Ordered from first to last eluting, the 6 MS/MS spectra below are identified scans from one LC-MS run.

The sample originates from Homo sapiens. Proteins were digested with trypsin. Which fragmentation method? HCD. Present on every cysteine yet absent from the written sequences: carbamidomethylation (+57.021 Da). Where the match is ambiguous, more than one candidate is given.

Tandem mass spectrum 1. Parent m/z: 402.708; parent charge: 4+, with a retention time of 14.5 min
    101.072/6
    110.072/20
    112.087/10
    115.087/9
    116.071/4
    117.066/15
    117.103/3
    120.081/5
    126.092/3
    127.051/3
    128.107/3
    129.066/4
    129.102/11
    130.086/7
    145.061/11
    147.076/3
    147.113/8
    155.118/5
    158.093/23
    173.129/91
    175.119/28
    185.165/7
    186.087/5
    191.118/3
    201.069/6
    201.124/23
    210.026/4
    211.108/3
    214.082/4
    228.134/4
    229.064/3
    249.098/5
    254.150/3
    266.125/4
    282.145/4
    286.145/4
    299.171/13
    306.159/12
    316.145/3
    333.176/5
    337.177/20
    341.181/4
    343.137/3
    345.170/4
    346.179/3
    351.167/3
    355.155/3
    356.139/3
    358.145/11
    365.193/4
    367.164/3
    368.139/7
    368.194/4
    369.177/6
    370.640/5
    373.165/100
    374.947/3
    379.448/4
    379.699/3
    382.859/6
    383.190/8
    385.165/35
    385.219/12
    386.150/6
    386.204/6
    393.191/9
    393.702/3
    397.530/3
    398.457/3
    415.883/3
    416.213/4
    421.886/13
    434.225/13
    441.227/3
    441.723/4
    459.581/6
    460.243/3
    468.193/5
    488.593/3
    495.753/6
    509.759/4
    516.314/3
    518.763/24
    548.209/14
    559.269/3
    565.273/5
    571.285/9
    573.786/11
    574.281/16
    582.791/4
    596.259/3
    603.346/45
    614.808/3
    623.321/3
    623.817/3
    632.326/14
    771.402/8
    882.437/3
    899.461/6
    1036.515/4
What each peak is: {"147.113": "y1+ +K", "333.176": "y3+ +GE", "434.225": "y4+ +T", "571.285": "y5+ +H", "286.145": "y5++", "771.402": "y7+ +SI", "386.204": "y7++", "899.461": "y8+ +Q", "1036.515": "y9+ +H", "518.763": "y9++", "346.179": "y9+++", "582.791": "y10++ +Q", "632.326": "y11++ +V", "421.886": "y11+++", "459.581": "y12+++ +L", "488.593": "y13+++ +S", "145.061": "b2+ +GS", "129.102": "y1-H2O+", "130.086": "y1-NH3+", "416.213": "y4-H2O+", "882.437": "y8-NH3+", "441.227": "y8-H2O++", "441.723": "y8-NH3++", "509.759": "y9-H2O++", "573.786": "y10-H2O++", "574.281": "y10-NH3++", "623.321": "y11-H2O++", "623.817": "y11-NH3++", "127.051": "b2-H2O+", "214.082": "b3-H2O+", "117.066": "a2+", "398.457": "p-NH3++++", "365.193": "VQH internal", "101.072": "imm(Q)", "110.072": "imm(H)"}
Candidates:
1. GSSLVQHQSIHTGEK, probability 0.99
Elemental formula: C67H110N22O24; Explained intensity: 29%

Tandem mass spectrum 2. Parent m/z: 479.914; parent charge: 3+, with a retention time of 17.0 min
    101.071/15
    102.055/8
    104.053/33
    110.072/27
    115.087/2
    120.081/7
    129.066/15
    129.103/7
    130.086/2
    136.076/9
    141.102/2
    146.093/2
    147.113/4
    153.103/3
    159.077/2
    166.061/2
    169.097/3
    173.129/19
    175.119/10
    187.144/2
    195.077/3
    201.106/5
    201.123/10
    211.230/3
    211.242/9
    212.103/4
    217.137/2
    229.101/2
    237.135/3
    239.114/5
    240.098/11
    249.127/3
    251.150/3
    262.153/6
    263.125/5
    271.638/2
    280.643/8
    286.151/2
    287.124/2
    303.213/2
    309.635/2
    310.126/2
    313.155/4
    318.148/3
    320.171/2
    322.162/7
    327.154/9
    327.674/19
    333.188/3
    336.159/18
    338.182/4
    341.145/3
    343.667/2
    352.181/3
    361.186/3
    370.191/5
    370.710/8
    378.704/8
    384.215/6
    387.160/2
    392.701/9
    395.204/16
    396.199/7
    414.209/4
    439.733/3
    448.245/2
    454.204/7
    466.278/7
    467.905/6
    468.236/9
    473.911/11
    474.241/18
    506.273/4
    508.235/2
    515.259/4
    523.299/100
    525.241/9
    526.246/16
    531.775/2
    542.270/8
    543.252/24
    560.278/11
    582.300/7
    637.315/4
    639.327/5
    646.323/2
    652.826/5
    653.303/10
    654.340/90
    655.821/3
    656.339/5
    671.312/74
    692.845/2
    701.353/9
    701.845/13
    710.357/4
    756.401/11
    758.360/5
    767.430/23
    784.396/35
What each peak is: {"147.113": "y1+ +K", "303.213": "y2+ +R", "466.278": "y3+ +Y", "523.299": "y4+ +G", "262.153": "y4++", "654.340": "y5+ +M", "327.674": "y5++", "767.430": "y6+ +L", "384.215": "y6++", "448.245": "y7++ +Q", "286.151": "b2+ +ER", "414.209": "b3+ +Q", "543.252": "b4+ +E", "671.312": "b5+ +Q", "336.159": "b5++", "784.396": "b6+ +L", "392.701": "b6++", "129.103": "y1-H2O+", "130.086": "y1-NH3+", "506.273": "y4-NH3+", "637.315": "y5-NH3+", "439.733": "y7-NH3++", "396.199": "b3-H2O+", "525.241": "b4-H2O+", "263.125": "b4-H2O++", "653.303": "b5-H2O+", "327.154": "b5-H2O++", "102.055": "a1+", "515.259": "a4+", "756.401": "a6+", "473.911": "p-H2O+++", "474.241": "p-NH3+++", "320.171": "YR internal", "508.235": "MGYR internal", "542.270": "RQEQ internal", "101.071": "imm(Q)", "104.053": "imm(M)", "136.076": "imm(Y)"}
Candidates:
1. ERQEQLMGYRK, probability 0.99
Elemental formula: C60H100N20O19S; Explained intensity: 63%

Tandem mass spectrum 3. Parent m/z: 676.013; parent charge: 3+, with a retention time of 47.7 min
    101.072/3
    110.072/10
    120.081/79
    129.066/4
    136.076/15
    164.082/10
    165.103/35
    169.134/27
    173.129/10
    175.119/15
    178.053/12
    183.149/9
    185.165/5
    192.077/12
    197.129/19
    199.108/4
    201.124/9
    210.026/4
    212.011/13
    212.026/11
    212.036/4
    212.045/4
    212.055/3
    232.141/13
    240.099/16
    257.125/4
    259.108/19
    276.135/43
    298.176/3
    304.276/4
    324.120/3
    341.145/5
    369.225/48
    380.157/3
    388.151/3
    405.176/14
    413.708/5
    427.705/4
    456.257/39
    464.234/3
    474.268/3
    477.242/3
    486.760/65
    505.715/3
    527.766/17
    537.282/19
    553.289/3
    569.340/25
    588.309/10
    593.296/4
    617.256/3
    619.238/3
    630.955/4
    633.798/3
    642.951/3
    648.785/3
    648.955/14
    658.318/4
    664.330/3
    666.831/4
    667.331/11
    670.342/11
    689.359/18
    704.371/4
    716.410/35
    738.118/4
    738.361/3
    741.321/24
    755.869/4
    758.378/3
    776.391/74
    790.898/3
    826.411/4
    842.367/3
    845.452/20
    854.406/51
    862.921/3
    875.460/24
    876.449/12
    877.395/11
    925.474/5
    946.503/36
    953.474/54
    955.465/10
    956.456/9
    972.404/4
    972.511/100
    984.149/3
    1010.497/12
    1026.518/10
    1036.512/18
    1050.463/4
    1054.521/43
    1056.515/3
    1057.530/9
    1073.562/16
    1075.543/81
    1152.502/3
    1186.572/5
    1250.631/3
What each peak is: {"175.119": "y1+ +R", "232.141": "y2+ +G", "474.268": "y4+ +LE", "588.309": "y5+ +N", "689.359": "y6+ +T", "776.391": "y7+ +S", "875.460": "y8+ +V", "972.511": "y9+ +P", "486.760": "y9++", "1073.562": "y10+ +T", "537.282": "y10++", "741.321": "b5+", "854.406": "b6+ +L", "427.705": "b6++", "953.474": "b7+ +V", "477.242": "b7++", "1054.521": "b8+ +T", "527.766": "b8++", "456.257": "y4-H2O+", "758.378": "y7-H2O+", "1036.512": "b8-H2O+", "826.411": "a6+", "925.474": "a7+", "670.342": "p-NH3+++", "169.134": "PV-CO internal", "173.129": "VT-CO internal", "197.129": "PV internal", "199.108": "TP internal", "201.124": "VT internal", "298.176": "VTP internal", "136.076": "imm(Y)"}
Candidates:
1. YREYELVTPVSTNLEGR, probability 0.99
Elemental formula: C89H140N24O30; Explained intensity: 48%

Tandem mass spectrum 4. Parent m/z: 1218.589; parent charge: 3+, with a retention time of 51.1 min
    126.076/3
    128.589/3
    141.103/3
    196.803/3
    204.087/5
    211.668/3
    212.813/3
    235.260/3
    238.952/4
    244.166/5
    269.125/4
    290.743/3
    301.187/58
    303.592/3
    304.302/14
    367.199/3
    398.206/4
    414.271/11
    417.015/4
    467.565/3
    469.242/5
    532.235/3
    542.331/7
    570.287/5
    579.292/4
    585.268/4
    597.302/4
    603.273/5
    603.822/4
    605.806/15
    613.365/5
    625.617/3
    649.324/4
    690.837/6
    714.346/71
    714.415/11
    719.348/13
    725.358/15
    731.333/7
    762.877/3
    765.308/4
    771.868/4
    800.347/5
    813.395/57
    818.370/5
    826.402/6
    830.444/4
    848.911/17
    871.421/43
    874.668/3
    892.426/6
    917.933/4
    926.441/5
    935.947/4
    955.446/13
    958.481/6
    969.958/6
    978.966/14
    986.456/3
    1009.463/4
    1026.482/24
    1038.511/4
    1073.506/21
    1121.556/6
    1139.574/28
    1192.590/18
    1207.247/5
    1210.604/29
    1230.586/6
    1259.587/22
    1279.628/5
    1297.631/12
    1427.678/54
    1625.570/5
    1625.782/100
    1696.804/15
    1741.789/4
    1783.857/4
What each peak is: {"244.166": "y2+ +PK", "301.187": "y3+ +G", "414.271": "y4+ +I", "542.331": "y5+ +Q", "613.365": "y6+ +A", "714.415": "y7+ +T", "958.481": "y9+ +ED", "1073.506": "y10+ +D", "1259.587": "y11+ +W", "1427.678": "y13+ +PA", "714.346": "y13++", "1625.782": "y15+ +PT", "813.395": "y15++", "1696.804": "y16+ +A", "848.911": "y16++", "1783.857": "y17+ +S", "892.426": "y17++", "398.206": "b4+", "469.242": "b5+ +A", "597.302": "b6+ +Q", "725.358": "b7+ +Q", "826.402": "b8+ +T", "955.446": "b9+ +E", "1026.482": "b10+ +A", "1139.574": "b11+ +L", "1210.604": "b12+ +A", "1297.631": "b13+ +S", "579.292": "b6-H2O+", "1009.463": "b10-NH3+", "1121.556": "b11-H2O+", "1192.590": "b12-H2O+", "1279.628": "b13-H2O+", "367.199": "APTP internal"}
Candidates:
1. TPQAAQQTEALASTGSQAQSAPTPAWDEDTAQIGPK at M+1, probability 0.90
Elemental formula: C154H242N44O59; Explained intensity: 72%

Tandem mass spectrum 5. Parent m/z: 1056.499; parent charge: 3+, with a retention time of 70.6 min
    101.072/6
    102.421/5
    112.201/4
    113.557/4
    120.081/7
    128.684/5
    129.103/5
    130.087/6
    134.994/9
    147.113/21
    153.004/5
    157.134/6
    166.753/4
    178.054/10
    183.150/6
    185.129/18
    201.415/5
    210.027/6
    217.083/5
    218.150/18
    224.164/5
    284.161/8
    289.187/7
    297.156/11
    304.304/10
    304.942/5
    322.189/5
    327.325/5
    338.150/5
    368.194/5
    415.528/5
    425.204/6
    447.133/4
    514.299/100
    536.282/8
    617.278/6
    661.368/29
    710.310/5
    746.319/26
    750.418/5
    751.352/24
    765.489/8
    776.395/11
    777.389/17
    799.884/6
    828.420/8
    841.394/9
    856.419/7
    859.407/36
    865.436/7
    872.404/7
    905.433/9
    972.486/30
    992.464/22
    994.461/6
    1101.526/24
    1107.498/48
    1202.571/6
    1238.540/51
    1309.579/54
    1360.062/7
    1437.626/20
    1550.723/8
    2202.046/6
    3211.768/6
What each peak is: {"147.113": "y1+ +K", "218.150": "y2+ +A", "289.187": "y3+ +A", "514.299": "y5+ +PQ", "661.368": "y6+ +F", "776.395": "y7+ +D", "905.433": "y8+ +E", "992.464": "y9+ +S", "1107.498": "y10+ +D", "1238.540": "y11+ +M", "1309.579": "y12+ +A", "1437.626": "y13+ +Q", "1550.723": "y14+ +L", "185.129": "b2+ +AL", "617.278": "b6+", "746.319": "b7+ +E", "859.407": "b8+ +L", "972.486": "b9+ +L", "1101.526": "b10+ +E", "1202.571": "b11+ +T", "129.103": "y1-H2O+", "130.087": "y1-NH3+", "710.310": "y13-H2O++", "841.394": "b8-H2O+", "157.134": "a2+", "217.083": "ES internal", "297.156": "PQA internal", "368.194": "PQAA internal", "447.133": "DSED internal", "101.072": "imm(Q)", "120.081": "imm(F)"}
Candidates:
1. ALESSEELLETANQTLQAMDSEDFPQAAK at M+1, probability 0.90
Elemental formula: C133H212N34O53S; Explained intensity: 72%

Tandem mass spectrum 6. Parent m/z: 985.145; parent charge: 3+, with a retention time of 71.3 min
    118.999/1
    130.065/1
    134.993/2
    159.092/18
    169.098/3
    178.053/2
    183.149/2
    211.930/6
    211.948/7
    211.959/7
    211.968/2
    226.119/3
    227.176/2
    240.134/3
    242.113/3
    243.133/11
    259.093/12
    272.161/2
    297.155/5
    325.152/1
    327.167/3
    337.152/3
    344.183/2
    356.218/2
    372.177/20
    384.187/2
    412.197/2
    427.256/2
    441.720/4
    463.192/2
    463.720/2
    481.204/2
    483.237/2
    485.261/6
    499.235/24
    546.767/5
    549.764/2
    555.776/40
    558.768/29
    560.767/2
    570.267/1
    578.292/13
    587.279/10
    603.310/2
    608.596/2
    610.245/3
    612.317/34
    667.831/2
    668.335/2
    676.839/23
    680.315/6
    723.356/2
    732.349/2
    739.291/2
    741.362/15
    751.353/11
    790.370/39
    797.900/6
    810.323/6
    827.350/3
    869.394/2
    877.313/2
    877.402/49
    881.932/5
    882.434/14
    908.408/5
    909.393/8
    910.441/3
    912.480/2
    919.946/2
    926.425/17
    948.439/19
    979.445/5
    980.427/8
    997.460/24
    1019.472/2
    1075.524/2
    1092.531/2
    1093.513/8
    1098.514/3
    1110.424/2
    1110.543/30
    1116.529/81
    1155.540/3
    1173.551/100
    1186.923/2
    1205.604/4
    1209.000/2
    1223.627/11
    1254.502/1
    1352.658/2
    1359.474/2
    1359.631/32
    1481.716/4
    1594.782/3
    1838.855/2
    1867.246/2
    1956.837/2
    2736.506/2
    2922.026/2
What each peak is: {"578.292": "y6+", "790.370": "y8+ +PD", "877.402": "y9+ +S", "948.439": "y10+ +A", "1019.472": "y11+ +A", "1116.529": "y12+ +P", "558.768": "y12++", "1173.551": "y13+ +G", "587.279": "y13++", "1359.631": "y14+ +W", "680.315": "y14++", "226.119": "b2+ +QP", "827.350": "b8+", "926.425": "b9+ +V", "997.460": "b10+ +A", "1110.543": "b11+ +L", "1223.627": "b12+ +L", "1481.716": "b14+ +EE", "1098.514": "y12-H2O+", "549.764": "y12-H2O++", "1155.540": "y13-H2O+", "337.152": "b3-NH3+", "481.204": "b5-NH3+", "610.245": "b6-NH3+", "739.291": "b7-NH3+", "810.323": "b8-NH3+", "908.408": "b9-H2O+", "909.393": "b9-NH3+", "979.445": "b10-H2O+", "980.427": "b10-NH3+", "1092.531": "b11-H2O+", "1093.513": "b11-NH3+", "169.098": "PA internal", "227.176": "LL internal", "240.134": "PAA internal", "243.133": "LE internal", "259.093": "EE internal", "297.155": "GPAA internal", "327.167": "PAAS internal", "356.218": "LLE internal", "372.177": "LEE internal", "412.197": "WGPA internal", "427.256": "ALLE internal", "485.261": "LLEE internal", "159.092": "imm(W)"}
Candidates:
1. QPQSGEEAVALLEELWGPAASPDGSSATR, probability 0.99
Elemental formula: C126H197N35O47; Explained intensity: 69%